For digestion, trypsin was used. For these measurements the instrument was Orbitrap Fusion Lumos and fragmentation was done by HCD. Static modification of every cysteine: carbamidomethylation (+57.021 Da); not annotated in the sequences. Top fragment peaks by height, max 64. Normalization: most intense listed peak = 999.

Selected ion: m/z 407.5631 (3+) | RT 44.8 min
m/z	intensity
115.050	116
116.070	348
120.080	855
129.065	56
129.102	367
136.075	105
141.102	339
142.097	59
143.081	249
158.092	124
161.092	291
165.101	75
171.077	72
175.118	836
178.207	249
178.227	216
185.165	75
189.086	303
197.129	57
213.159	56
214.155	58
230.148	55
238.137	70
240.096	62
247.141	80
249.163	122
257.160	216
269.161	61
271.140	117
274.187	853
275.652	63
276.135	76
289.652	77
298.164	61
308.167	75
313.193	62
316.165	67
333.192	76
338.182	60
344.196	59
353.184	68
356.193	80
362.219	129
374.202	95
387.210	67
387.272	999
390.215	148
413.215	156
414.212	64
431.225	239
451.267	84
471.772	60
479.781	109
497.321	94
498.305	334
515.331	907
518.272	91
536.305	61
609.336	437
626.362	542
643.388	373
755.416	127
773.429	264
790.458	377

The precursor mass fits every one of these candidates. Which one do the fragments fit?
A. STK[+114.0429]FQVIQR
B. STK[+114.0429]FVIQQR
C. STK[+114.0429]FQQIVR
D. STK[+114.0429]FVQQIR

C, sequence STK[+114.0429]FQQIVR. Matching the b and y ions to the spectrum gives 7 for A, 6 for B, 9 for C and 6 for D.

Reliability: very high
Matched peaks:
- 175.12: y1
- 274.19: y2
- 387.27: y3
- 515.33: y4
- 643.39: y5
- 790.46: y6
- 189.09: b2
- 431.23: b3
- 289.65: b4²⁺
- 158.09: y1-NH3
- 257.16: y2-NH3
- 497.32: y4-H2O
- 498.31: y4-NH3
- 626.36: y5-NH3
- 773.43: y6-NH3
- 171.08: b2-H2O
- 413.22: b3-H2O
- 161.09: a2
- 185.17: internal IV-CO
- 213.16: internal IV
- 276.14: internal FQ
- 344.20: internal TK[+114.0429]
- 362.22: internal K[+114.0429]F-CO
- 390.22: internal K[+114.0429]F
- 518.27: internal K[+114.0429]FQ
- 120.08: immonium F